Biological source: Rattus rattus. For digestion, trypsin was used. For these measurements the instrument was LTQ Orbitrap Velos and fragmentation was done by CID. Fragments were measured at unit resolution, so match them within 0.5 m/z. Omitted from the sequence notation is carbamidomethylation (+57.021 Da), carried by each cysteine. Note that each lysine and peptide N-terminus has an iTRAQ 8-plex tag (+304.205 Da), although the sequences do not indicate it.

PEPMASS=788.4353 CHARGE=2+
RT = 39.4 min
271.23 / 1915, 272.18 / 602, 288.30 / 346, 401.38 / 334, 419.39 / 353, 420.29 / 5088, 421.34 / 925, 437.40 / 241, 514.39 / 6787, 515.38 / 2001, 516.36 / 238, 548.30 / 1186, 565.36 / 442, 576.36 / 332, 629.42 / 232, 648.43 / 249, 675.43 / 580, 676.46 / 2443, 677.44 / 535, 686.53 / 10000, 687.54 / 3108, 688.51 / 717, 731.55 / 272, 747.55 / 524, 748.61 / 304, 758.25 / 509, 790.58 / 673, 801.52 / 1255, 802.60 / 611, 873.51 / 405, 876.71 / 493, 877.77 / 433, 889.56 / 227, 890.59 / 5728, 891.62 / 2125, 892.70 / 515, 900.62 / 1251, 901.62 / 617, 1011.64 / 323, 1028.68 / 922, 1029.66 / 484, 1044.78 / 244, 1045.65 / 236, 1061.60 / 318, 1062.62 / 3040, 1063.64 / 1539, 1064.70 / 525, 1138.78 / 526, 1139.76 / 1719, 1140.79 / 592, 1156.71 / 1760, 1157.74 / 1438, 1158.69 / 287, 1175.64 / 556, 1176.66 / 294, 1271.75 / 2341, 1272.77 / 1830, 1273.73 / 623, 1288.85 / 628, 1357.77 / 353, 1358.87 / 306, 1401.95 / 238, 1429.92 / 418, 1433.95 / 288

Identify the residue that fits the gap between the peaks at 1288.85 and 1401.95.
Here the gap is 113.10, a match for leucine or isoleucine (L/I) with its residue mass of 113.08.

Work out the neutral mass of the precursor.
(m/z − 1.00728) × 2 = 1574.856 Da.

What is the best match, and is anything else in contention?
DQQVDGDLLLR 99%

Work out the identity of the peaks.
{"y2-NH3+": 271.23, "y2+": 288.30, "y3+": 401.38, "b1+": 420.29, "b1+ isotope": 421.34, "y4+": 514.39, "y4+ isotope": 515.38, "b2+": 548.30, "y5+": 629.42, "a3+": 648.43, "b3+": 676.46, "b3+ isotope": 677.44, "y6+": 686.53, "y6+ isotope": 687.54, "a4+": 747.55, "y7+": 801.52, "y7+ isotope": 802.60, "b5-NH3+": 873.51, "b5+": 890.59, "b5+ isotope": 891.62, "y8+": 900.62, "y8+ isotope": 901.62, "y9-NH3+": 1011.64, "y9+": 1028.68, "y9+ isotope": 1029.66, "b7+": 1062.62, "b7+ isotope": 1063.64, "y10-H2O+": 1138.78, "y10-NH3+": 1139.76, "y10-NH3+ isotope": 1140.79, "y10+": 1156.71, "y10+ isotope": 1157.74, "b8+": 1175.64, "b8+ isotope": 1176.66, "b9-NH3+": 1271.75, "b9-NH3+ isotope": 1272.77, "b9+": 1288.85, "b10+": 1401.95}

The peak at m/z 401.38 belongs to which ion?
Assignment for m/z 401.38: y3+, i.e. the last 3 residues (LLR), charge 1+.

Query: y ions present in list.
y2, y3, y4, y5, y6, y7, y8, y9 and y10.

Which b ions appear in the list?
b1, b2, b3, b5, b7, b8, b9 and b10.

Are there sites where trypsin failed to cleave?
No, none.